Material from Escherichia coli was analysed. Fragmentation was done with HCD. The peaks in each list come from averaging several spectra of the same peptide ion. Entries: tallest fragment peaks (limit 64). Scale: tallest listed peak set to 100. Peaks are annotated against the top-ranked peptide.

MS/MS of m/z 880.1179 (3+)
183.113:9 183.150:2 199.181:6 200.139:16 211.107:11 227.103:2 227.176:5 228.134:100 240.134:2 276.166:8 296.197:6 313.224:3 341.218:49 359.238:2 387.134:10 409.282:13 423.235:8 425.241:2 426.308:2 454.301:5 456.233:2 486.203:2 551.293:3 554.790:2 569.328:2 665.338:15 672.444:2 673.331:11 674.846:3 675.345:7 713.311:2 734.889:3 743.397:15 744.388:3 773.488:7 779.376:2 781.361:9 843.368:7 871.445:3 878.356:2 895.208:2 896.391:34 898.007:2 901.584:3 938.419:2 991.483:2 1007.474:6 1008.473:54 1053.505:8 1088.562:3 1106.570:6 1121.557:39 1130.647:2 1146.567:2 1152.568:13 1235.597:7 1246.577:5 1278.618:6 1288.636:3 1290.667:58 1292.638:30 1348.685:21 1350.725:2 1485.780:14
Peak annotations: y3 = 359.24, b3 = 387.13, b4 = 486.20, y6 = 672.44, y13-18(2+) = 734.89, y7 = 773.49, b8-64 = 779.38, b8 = 843.37, y8 = 901.58, b10 = 1053.51, b11-64 = 1088.56, b11 = 1152.57
Ranking:
1. Q[Gln->pyro-Glu]M[Oxidation]QVGGKDPLVPEEN[Deamidated]DKTTVIALR (prob. 90%)
Mods: cyclisation to pyroglutamate on Q1, oxidation on M2 and deamidation on N15
Chemical formula: C113H188N30O40S
Calculated monoisotopic mass: 2637.3320 Da
Matched intensity: 9%
Backbone bonds with an ion: 9 of 23
Taxon: Escherichia coli
Residues whose order the peaks leave open: Q1-Q3, G5-D8, P9-L10, P12-D16, T19-I21, A22-R24